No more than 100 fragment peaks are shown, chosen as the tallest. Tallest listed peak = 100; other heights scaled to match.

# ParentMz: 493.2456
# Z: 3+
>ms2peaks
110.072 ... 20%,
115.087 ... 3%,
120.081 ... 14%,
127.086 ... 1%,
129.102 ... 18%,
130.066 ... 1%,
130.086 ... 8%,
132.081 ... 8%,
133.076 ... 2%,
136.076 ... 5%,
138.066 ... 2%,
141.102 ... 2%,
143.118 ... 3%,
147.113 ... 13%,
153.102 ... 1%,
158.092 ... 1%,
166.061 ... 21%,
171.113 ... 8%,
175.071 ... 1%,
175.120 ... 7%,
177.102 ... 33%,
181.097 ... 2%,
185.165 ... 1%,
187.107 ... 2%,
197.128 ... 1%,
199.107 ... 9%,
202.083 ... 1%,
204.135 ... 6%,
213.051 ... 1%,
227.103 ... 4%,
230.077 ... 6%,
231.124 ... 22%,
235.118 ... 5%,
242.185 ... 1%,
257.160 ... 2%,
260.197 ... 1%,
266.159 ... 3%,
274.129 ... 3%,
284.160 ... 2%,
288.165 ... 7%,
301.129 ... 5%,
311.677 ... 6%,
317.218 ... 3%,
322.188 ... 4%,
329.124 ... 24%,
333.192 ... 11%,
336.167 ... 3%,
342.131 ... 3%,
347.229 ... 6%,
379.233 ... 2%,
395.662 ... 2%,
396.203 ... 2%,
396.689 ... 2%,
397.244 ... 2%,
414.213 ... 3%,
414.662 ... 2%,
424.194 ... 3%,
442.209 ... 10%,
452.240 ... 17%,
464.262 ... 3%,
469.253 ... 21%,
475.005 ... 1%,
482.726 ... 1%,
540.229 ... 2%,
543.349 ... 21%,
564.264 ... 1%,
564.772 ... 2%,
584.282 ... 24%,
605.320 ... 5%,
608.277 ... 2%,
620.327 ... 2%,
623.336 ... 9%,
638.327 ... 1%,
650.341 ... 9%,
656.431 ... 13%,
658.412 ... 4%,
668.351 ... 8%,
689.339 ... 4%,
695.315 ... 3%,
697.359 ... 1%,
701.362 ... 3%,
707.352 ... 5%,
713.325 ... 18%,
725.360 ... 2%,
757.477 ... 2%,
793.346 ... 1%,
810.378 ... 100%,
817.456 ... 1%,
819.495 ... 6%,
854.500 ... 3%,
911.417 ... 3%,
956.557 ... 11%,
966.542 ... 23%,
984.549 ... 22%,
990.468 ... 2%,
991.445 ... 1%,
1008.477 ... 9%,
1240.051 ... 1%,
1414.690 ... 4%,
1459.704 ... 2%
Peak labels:
| m/z | ion |
|---|---|
| 175.120 | y1 +R |
| 322.188 | y2 +F |
| 469.253 | y3 +F |
| 584.282 | y4 +D |
| 713.325 | y5 +E |
| 810.378 | y6 +P |
| 911.417 | y7 +T |
| 1008.477 | y8 +P |
| 333.192 | b2 +(cam)-FK |
| 668.351 | b5 +HPT |
| 158.092 | y1-NH3 |
| 695.315 | y5-H2O |
| 793.346 | y6-NH3 |
| 396.689 | y6-H2O²⁺ |
| 990.468 | y8-H2O |
| 564.264 | y9-H2O²⁺ |
| 452.240 | b3-H2O |
| 650.341 | b5-H2O |
| 177.102 | a1 |
| 171.113 | int PT-CO |
| 181.097 | int PT-H2O |
| 199.107 | int PT |
| 227.103 | int PE |
| 235.118 | int HP |
| 266.159 | int KH |
| 336.167 | int HPT |
| 342.131 | int PED |
| 464.262 | int KHPT |
| 540.229 | int PTPED |
| 110.072 | Imm-H |
| 120.081 | Imm-F |
Assignment: (cam)-FKHPTPEDFFR
Certainty: 0.50
Next best: FK(cam)HPTPEDFFR (0.15); FKH(cam)PTPEDFFR (0.05); none of these (0.30)

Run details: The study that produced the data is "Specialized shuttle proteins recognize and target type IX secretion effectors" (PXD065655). Material from Flavobacterium johnsoniae was analysed. Recorded for this sample: strain: CJ1827 (streptomycin-resistant derivative of ATCC 17061); material: cell lysate; medium: Casitone Yeast Extract (CYE); extract: anti-GFP co-immunoprecipitation after DSSO cross-linking. Enzymatic digestion was performed using trypsin. Source instrument: Q Exactive Plus. Fragment m/z values are singly charged equivalents where a charge could be assigned, and as recorded otherwise.